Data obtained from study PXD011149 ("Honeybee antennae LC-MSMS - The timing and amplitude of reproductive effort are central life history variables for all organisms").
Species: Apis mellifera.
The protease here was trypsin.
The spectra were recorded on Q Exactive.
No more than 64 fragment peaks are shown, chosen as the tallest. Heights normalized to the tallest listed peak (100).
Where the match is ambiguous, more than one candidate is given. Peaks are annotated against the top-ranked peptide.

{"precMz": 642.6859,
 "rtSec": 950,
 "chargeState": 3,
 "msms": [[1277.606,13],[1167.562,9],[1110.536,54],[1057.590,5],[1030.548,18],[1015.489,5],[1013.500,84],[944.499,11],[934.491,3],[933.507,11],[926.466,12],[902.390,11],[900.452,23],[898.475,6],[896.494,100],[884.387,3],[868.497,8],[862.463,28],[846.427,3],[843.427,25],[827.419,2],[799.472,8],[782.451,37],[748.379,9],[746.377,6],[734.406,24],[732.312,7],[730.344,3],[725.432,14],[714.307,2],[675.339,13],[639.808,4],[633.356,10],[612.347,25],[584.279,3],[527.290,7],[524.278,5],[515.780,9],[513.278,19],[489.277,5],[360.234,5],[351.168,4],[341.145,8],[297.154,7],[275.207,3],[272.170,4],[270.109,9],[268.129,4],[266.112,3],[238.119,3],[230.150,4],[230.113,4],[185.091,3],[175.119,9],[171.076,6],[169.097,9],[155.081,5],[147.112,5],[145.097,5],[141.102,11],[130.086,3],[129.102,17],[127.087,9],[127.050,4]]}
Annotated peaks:
mz,ion
147.112,y1 +K
275.207,y2 +K
633.356,y5 +EQT
734.406,y6 +T
862.463,y7 +Q
933.507,y8 +A
1030.548,y9 +P
515.780,y9++
513.278,b4
612.347,b5 +V
725.432,b6 +L
782.451,b7 +G
896.494,b8 +N
129.102,y1-H2O
130.086,y1-NH3
827.419,y15-NH3++
524.278,b10-NH3++
868.497,a8
297.154,PAQ internal
Best match: VRQEVLGNPAQTEQTKK
Reliability: high, 99%
PTMs: none; Elemental formula: C81H140N26O28; Precursor mass error: +1.5 ppm; Cleavages seen: 11 of 16; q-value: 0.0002; Protein: Neuromodulin isoform X1 (LOC552020, A0A7M7LQS4); Protein positions: 202-218; Organism: Apis mellifera; Stretches of unproven order: V1-E4, E13-T15